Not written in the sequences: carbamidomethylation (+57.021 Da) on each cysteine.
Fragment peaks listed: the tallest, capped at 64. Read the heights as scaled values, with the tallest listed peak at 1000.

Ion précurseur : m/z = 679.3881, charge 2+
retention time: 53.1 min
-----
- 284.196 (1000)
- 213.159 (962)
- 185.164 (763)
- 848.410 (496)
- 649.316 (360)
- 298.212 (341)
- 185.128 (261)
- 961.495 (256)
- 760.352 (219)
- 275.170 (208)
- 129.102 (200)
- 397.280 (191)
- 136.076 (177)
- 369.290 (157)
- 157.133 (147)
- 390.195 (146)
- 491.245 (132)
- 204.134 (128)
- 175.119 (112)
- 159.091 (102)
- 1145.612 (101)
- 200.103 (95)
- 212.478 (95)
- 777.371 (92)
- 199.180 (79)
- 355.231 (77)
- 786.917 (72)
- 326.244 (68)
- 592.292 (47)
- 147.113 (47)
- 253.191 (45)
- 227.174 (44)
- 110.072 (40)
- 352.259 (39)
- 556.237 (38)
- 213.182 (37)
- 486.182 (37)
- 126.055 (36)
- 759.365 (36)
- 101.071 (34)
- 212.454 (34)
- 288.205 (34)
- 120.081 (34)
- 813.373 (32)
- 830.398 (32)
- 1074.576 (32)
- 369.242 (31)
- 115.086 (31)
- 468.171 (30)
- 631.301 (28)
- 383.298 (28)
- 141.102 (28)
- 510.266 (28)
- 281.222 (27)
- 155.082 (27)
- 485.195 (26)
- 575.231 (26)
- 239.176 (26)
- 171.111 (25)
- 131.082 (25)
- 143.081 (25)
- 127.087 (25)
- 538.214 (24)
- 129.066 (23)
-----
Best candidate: VLALIAQATGDASK
Confidence: near certain, 99%
PTMs: none | Molecular formula: C59H104N16O20 | Calculated monoisotopic mass: 1356.7613 Da | Error: +0.3 ppm | Matched intensity: 71% | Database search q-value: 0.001 | Protein: Mucoidy inhibitor MuiA family protein (SAMN04488557_0880, A0A1I7MZW5) | Location: 161-174 | Measured neutral mass: 1356.762 Da | Residues whose order the peaks leave open: V1-L2, A8-S13
Identified fragments: 147.11 is y1 +K, 649.32 is y7, 777.37 is y8 +Q, 848.41 is y9 +A, 961.50 is y10 +I, 1074.58 is y11 +L, 1145.61 is y12 +A, 213.16 is b2 +VL, 284.20 is b3 +A, 397.28 is b4 +L, 129.10 is y1-H2O, 631.30 is y7-H2O, 759.37 is y8-H2O, 760.35 is y8-NH3, 830.40 is y9-H2O, 185.16 is a2, 157.13 is int(LA-CO), 185.13 is int(LA), 199.18 is int(LI-CO), 200.10 is int(AQ), 227.17 is int(LI), 298.21 is int(LAL), 101.07 is imm(Q)

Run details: Taxonomy: Hyphomicrobium sp. MC8b. Proteins were subjected to digestion with trypsin. MS used: Q Exactive HF.